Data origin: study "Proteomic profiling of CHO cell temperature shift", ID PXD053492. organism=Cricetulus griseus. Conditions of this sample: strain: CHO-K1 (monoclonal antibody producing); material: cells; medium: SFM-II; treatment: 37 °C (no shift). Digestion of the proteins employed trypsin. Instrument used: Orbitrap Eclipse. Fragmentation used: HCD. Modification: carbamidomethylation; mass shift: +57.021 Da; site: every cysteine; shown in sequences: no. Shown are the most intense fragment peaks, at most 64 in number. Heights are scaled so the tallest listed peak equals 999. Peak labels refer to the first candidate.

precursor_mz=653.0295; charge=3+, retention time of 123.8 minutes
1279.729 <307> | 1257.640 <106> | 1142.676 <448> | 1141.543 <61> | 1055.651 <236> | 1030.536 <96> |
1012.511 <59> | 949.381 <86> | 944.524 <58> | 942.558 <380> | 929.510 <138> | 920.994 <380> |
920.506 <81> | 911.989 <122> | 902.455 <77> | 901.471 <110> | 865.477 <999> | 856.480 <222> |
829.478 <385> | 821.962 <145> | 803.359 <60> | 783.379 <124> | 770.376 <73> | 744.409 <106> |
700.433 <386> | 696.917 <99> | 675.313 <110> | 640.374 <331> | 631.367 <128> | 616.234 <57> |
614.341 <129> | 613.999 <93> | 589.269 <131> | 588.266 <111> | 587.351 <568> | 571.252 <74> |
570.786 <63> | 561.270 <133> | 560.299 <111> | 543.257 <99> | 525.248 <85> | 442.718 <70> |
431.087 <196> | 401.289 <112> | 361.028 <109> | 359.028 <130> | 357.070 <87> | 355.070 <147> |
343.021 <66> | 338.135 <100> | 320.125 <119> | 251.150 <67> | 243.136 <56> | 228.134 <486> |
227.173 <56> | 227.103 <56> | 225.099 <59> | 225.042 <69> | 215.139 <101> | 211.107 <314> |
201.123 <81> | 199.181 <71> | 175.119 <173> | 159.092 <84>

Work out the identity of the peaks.
175.119 → y1
401.289 → y3
587.351 → y5
700.433 → y6
829.478 → y7
942.558 → y8
1055.651 → y9
1142.676 → y10
1279.729 → y11
640.374 → y11²⁺
696.917 → y12²⁺
821.962 → y14²⁺
865.477 → y15²⁺
929.510 → y16²⁺
228.134 → b2
1257.640 → b11
631.367 → y11-H2O²⁺
856.480 → y15-H2O²⁺
920.506 → y16-H2O²⁺
920.994 → y16-NH3²⁺
211.107 → b2-NH3
442.718 → b8-H2O²⁺
770.376 → b14-NH3²⁺
201.123 → internal SL
225.099 → internal HS
251.150 → internal LH
320.125 → internal SSY-H2O
338.135 → internal SSY

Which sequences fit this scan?
VQSSYLHSLLEIGELLR
Probability correct: 0.99